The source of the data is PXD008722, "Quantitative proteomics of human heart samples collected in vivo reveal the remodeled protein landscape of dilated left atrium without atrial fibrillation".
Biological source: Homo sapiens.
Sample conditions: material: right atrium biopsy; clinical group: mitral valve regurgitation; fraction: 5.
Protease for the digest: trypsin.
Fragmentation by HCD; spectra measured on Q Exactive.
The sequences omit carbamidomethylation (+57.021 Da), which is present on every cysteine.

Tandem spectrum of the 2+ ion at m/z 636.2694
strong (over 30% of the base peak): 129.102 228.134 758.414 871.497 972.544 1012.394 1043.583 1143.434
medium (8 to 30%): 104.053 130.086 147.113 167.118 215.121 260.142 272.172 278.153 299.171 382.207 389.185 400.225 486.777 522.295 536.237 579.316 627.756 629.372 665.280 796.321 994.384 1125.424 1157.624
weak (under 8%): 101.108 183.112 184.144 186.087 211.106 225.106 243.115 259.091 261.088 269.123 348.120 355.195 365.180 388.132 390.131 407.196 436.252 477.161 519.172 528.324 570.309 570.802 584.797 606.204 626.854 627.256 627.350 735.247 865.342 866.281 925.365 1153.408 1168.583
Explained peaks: 101.108 -> a1, 104.053 -> imm M, 129.102 -> y1-H2O, 130.086 -> y1-NH3, 147.113 -> y1, 243.115 -> b2-NH3, 260.142 -> b2, 278.153 -> y2, 348.120 -> int. MSE, 388.132 -> int. EEE, 389.185 -> y3-H2O, 390.131 -> int. EME, 407.196 -> y3, 477.161 -> int. SEME, 519.172 -> int. EMEE, 536.237 -> y4, 627.756 -> precursor-NH3++, 665.280 -> y5, 796.321 -> y6, 865.342 -> b7, 925.365 -> y7, 994.384 -> b8, 1012.394 -> y8, 1125.424 -> b9, 1143.434 -> y9
Peptide matches:
1) KMSEMEEEMK	99%
Theoretical neutral mass: 1270.5243 Da
Intensity explained: 48%
Bond coverage: 9 of 9
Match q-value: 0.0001
Neutral mass: 1270.524 Da
Likely interfering peptide: INATLETKQPR [z=2] - 228.134 -> b2, 272.172 -> y2, 299.171 -> b3, 528.324 -> y4, 629.372 -> y5, 758.414 -> y6, 871.497 -> y7, 972.544 -> y8, 1043.583 -> y9, 1157.624 -> y10